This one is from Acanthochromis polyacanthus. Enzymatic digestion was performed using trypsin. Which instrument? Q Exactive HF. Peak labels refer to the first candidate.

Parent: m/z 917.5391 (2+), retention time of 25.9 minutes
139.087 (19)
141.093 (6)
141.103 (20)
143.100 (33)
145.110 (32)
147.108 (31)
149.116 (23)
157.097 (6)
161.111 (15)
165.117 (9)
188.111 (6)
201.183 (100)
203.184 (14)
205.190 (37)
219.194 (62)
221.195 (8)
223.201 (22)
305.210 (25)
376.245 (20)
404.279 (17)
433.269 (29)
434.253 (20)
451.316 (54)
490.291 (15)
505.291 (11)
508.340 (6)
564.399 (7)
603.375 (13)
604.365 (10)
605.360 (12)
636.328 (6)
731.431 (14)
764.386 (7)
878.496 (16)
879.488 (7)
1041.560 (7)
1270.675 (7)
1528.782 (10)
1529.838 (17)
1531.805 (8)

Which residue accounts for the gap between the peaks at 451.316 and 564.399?
Difference 113.083, in line with leucine or isoleucine (L/I) (residue mass 113.084).

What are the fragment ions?
451.316 -> y1 | 564.399 -> y2 | 433.269 -> b1 | 490.291 -> b2 | 603.375 -> b3 | 731.431 -> b4 | 878.496 -> b5 | 1041.560 -> b6 | 1270.675 -> b8 | 305.210 -> whole tag

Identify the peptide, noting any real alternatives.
{"[+304.2054]-QGIQFYTQIK[+304.2054]": "confident"}

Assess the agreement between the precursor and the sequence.
+1.4 ppm, based on a calculated m/z of 917.5378.